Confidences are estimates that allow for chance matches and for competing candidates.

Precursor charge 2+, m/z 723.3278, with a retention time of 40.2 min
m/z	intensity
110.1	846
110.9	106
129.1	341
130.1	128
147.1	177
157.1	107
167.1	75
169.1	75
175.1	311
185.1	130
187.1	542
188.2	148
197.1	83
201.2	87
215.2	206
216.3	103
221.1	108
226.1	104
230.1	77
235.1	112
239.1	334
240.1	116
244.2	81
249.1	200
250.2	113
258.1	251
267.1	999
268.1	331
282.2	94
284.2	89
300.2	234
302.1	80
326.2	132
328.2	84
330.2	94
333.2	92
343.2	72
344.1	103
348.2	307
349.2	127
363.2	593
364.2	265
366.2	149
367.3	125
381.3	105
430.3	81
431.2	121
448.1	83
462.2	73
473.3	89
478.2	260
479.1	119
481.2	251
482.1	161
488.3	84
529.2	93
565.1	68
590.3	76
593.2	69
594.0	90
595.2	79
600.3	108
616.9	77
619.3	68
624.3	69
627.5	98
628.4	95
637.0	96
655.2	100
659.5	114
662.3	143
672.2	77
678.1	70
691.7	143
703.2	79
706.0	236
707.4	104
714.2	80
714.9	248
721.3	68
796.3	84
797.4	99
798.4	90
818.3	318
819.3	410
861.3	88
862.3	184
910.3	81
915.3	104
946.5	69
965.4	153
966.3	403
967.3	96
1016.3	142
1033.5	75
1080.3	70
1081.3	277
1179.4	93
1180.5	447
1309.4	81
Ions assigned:
ion	m/z
y1-H2O	157.1
y1	175.1
a2	239.1
b2-H2O	249.1
b2	267.1
b3-H2O	348.2
y3	363.2
b3	366.2
y4	478.2
b4	481.2
y10++	590.3
y5	593.2
a5	600.3
y6-H2O	703.2
b6-H2O	707.4
prec-H2O++	714.2
y6	721.3
y7	818.3
y8	965.4
y9	1080.3
Possible sequences:
#1 HEVDFPKDDGMR, almost certain, 99%
Modifications: none
Calculated monoisotopic mass: 1444.6405 Da
Precursor mass error: +0.4 ppm
Share of listed intensity explained: 28%
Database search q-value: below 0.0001
Neutral mass: 1444.641 Da
Order not fixed by the main ion series: H1-E2, G10-M11

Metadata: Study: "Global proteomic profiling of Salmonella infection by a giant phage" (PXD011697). Sample origin: Salmonella phage SPN3US. Digestion protease: trypsin. Instrument = Orbitrap Fusion Lumos. MS2 resolution: low (0.5 m/z tolerance).